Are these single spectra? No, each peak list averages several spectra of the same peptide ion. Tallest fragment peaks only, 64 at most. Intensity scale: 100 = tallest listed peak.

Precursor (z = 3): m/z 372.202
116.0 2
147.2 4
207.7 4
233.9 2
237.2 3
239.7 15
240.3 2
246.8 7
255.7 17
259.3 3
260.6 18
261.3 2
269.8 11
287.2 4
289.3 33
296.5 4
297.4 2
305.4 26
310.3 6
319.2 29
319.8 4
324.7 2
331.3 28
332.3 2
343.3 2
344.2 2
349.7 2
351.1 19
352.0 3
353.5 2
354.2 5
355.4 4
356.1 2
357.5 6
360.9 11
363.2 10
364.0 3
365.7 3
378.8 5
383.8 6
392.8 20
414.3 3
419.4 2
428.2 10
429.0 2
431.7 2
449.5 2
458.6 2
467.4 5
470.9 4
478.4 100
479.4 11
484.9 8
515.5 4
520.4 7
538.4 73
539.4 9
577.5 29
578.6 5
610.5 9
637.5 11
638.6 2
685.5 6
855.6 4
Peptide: VHETAVM(+15.99)ALK
Estimated probability: 0.99
PTMs: oxidation on M7
Formula: C48H83N13O15S
Monoisotopic mass: 1113.5852 Da
Protein: Vitellogenin-1 (VTG1, P87498)
Residues the ladder does not order: V1-H2, E3-T4
Peaks accounted for:
116.0 2 [none]
147.2 4 [y1]
207.7 4 [none]
233.9 2 [none]
237.2 3 [b2]
239.7 15 [y4 2+]
240.3 2 [none]
246.8 7 [none]
255.7 17 [none]
259.3 3 [none]
260.6 18 [none]
261.3 2 [none]
269.8 11 [b5 2+]
287.2 4 [none]
289.3 33 [y5 2+]
296.5 4 [none]
297.4 2 [none]
305.4 26 [none]
310.3 6 [none]
319.2 29 [b6 2+]
319.8 4 [none]
324.7 2 [none]
331.3 28 [y3]
332.3 2 [none]
343.3 2 [none]
344.2 2 [none]
349.7 2 [none]
351.1 19 [none]
352.0 3 [none]
353.5 2 [none]
354.2 5 [none]
355.4 4 [none]
356.1 2 [none]
357.5 6 [none]
360.9 11 [none]
363.2 10 [none]
364.0 3 [none]
365.7 3 [none]
378.8 5 [none]
383.8 6 [none]
392.8 20 [b7 2+]
414.3 3 [none]
419.4 2 [none]
428.2 10 [b8 2+]
429.0 2 [none]
431.7 2 [none]
449.5 2 [none]
458.6 2 [none]
467.4 5 [b4]
470.9 4 [none]
478.4 100 [y4]
479.4 11 [y4 13C]
484.9 8 [b9 2+]
515.5 4 [none]
520.4 7 [b5-H2O]
538.4 73 [b5]
539.4 9 [b5 13C]
577.5 29 [y5]
578.6 5 [y5 13C]
610.5 9 [none]
637.5 11 [b6]
638.6 2 [b6 13C]
685.5 6 [none]
855.6 4 [b8]

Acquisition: Sample: Gallus gallus. MS2 fragmentation method: CID. MS2 resolution: low (0.5 m/z tolerance).